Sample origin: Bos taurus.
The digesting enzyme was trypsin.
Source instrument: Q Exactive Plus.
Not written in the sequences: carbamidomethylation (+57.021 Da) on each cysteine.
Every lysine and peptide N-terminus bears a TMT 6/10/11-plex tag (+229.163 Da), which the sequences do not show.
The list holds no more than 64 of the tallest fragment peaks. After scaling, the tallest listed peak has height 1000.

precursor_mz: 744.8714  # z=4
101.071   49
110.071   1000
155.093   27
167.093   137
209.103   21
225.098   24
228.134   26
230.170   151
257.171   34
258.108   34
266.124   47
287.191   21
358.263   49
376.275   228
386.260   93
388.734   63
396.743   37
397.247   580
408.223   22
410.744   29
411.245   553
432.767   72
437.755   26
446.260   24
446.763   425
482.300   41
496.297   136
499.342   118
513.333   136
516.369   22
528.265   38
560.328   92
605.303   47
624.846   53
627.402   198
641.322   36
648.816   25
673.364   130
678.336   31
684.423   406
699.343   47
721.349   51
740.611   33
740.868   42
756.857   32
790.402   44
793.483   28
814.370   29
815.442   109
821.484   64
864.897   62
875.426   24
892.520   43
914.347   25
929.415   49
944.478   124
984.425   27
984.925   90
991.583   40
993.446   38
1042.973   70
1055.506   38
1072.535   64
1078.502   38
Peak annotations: 376.275 y(1) +K, 513.333 y(2) +H, 257.171 y(2)²⁺, 673.364 y(3) +C, 815.442 y(5) +AA, 408.223 y(5)²⁺, 944.478 y(6) +E, 1072.535 y(7) +Q, 605.303 y(8)²⁺ +H, 648.816 y(9)²⁺ +S, 699.343 y(10)²⁺ +T, 756.857 y(11)²⁺ +D, 814.370 y(12)²⁺ +D, 864.897 y(13)²⁺ +T, 929.415 y(14)²⁺ +E, 993.446 y(15)²⁺ +Q, 1042.973 y(16)²⁺ +V, 1078.502 y(17)²⁺ +A, 287.191 b(1) +G, 386.260 b(2) +V, 499.342 b(3) +L, 627.402 b(4) +Q, 684.423 b(5) +G, 821.484 b(6) +H, 411.245 b(6)²⁺, 892.520 b(7) +A, 446.763 b(7)²⁺, 991.583 b(8) +V, 496.297 b(8)²⁺, 560.328 b(9)²⁺ +Q, 624.846 b(10)²⁺ +E, 790.402 b(13)²⁺ +TDD, 678.336 b(17)³⁺, 721.349 b(18)³⁺ +E, 1055.506 y(7)-NH3, 528.265 y(7)-NH3²⁺, 984.925 y(15)-NH3²⁺, 437.755 b(7)-H2O²⁺, 875.426 b(15)-H2O²⁺, 358.263 a(2), 793.483 a(6), 740.611 precursor-NH3⁴⁺, 209.103 int(HA), 225.098 int(SH), 228.134 int(VQ), 258.108 int(QE), 266.124 int(HQ), 101.071 Q immonium, 110.071 H immonium, 230.170 tag ion
Peptide matches:
#1 GVLQGHAVQETDDTSHQEAACHK (99%)
Chemical formula: C118[13C]8H200N36[15N]2O43S
Error: +0.1 ppm
Backbone bonds with an ion: 21 of 22
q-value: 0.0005
Protein match: Alpha-1-antiproteinase (SERPINA1, P34955)
Position in protein: 25-47
Protein's organism: Bos taurus
Observed mass: 2975.456 Da
Order not shown by the fragments: none